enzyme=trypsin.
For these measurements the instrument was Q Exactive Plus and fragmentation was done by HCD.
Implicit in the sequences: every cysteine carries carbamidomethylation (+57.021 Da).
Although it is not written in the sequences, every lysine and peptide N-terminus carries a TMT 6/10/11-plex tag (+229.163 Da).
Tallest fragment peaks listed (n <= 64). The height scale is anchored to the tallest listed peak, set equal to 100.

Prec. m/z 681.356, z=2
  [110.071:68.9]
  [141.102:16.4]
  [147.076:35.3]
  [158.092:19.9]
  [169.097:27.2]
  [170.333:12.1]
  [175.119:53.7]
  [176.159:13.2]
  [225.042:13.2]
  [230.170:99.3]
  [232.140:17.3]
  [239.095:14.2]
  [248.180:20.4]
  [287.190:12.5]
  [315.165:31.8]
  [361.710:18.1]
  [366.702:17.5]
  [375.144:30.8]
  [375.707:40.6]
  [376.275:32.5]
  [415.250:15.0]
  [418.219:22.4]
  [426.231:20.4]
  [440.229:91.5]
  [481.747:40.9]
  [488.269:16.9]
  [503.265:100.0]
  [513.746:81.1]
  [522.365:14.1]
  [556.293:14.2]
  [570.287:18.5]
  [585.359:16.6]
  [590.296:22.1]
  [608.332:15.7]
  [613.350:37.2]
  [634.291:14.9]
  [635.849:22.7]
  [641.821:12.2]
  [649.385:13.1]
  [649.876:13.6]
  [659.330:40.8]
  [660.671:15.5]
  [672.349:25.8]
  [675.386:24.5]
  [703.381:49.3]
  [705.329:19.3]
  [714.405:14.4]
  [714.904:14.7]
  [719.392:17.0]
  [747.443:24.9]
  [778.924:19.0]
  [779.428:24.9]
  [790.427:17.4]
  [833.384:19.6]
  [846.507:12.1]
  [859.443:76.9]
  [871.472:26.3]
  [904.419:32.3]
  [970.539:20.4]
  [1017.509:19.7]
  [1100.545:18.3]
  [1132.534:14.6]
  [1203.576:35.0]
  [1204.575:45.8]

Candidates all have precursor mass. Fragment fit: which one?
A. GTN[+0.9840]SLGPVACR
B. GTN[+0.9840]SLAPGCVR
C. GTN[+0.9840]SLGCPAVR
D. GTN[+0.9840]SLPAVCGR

Answer D: GTN[+0.9840]SLPAVCGR. For the b and y ions, the match counts are 7 for A, 8 for B, 7 for C and 10 for D.

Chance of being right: 0.99
Fragment assignments: b3 at 503.265; cleaved tag at 230.170; y8 at 859.443; y1 at 175.119; b5 at 703.381; y6 at 659.330; y3-NH3 at 375.144; b7 at 871.472; precursor-H2O²⁺ at 672.349; a5 at 675.386; b4 at 590.296; b8 at 970.539; y1-NH3 at 158.092; y2 at 232.140; b1 at 287.190